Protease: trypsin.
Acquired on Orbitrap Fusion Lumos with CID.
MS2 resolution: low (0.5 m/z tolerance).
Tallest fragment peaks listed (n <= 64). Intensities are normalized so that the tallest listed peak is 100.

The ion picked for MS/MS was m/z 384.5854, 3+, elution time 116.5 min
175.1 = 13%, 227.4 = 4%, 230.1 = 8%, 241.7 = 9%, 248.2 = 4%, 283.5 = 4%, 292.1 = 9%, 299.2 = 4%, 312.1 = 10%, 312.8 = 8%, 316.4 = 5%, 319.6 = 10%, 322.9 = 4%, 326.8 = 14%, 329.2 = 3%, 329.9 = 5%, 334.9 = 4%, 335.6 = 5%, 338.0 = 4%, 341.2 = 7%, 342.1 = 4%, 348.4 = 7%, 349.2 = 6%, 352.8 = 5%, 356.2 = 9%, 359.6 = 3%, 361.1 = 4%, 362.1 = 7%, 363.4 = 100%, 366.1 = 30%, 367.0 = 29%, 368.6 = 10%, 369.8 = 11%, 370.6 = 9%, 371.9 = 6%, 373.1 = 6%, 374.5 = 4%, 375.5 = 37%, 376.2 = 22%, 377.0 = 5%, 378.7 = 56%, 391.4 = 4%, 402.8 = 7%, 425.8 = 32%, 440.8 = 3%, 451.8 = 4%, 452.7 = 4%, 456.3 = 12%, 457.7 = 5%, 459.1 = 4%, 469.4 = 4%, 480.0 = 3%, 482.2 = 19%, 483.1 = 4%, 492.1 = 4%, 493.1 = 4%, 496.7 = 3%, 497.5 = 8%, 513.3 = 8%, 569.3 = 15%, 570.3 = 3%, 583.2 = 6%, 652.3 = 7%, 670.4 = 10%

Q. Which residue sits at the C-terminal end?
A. Arginine (R)

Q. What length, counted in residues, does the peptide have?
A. 8 residues in total.

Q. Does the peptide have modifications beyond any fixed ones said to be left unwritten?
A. Yes, this peptide carries a TMT 6/10/11-plex tag on the N-terminus.

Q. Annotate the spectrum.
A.
378.7 → precursor-H2O+++
366.1 → y3-NH3
376.2 → b5-H2O++
482.2 → y4
569.3 → b3
326.8 → b4-H2O++
175.1 → y1
456.3 → b2
312.1 → y2
670.4 → b4
241.7 → y4++
292.1 → y5++
583.2 → y5
483.1 → y4 isotope
570.3 → b3 isotope

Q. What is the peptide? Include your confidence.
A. (+229.16)-LILTVAHR (0.90)

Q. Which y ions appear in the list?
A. y1, y2, y4 and y5.

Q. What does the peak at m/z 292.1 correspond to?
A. m/z 292.1 = y5++; the last 5 residues (TVAHR), charge 2+.

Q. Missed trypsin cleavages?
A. No missed cleavages.

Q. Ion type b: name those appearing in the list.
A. b2, b3 and b4.